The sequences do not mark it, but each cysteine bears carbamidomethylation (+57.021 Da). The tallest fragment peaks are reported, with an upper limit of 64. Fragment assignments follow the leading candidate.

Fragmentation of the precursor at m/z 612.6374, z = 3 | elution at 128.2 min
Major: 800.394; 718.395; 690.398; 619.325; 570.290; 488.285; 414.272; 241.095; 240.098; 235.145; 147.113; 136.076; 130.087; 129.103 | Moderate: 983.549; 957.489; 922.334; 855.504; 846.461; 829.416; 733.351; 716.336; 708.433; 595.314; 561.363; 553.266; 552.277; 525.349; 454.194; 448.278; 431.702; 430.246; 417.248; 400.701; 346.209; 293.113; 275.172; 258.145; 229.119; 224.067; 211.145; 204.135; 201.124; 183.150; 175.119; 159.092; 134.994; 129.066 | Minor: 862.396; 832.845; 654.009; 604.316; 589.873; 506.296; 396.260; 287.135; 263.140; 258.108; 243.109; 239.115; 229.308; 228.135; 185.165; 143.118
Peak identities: y1 +K (147.113) | y2 +Q (275.172) | y3 +A (346.209) | y4 +A (417.248) | y5 +A (488.285) | y6 +M (619.325) | y7 +V (718.395) | y8 +Q (846.461) | y10^2+ +EQ (552.277) | b2 +QN (243.109) | b5 +LDV (570.290) | b6 +Y (733.351) | b7 +E (862.396) | y1-H2O (129.103) | y1-NH3 (130.087) | y2-NH3 (258.145) | y9-NH3 (957.489) | b4-NH3 (454.194) | b5-NH3 (553.266) | internal-LD-CO (201.124) | internal-NL (228.135) | internal-LD (229.119) | internal-VY-CO (235.145) | internal-EQ-H2O (240.098) | internal-EQ (258.108) | internal-VY (263.140) | internal-YE (293.113) | Y immonium (136.076)
Rank 1: QNLDVYEQQVMAAAQK (99%)
PTMs: none
Calculated monoisotopic mass: 1834.8883 Da
Mass error: +1.1 ppm
Intensity explained: 53%
Bonds covered: 12 of 15
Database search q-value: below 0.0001
Protein match: Biotinidase (Btd, Q8CIF4)
Location: 65-80
Organism: Mus musculus

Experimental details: In terms of species, the sample is from Mus musculus. Experimental condition: material: primary hepatocytes; genotype: liver-specific Cluh knockout. Digestion: trypsin. The spectra come from Q Exactive, and fragmentation was by HCD.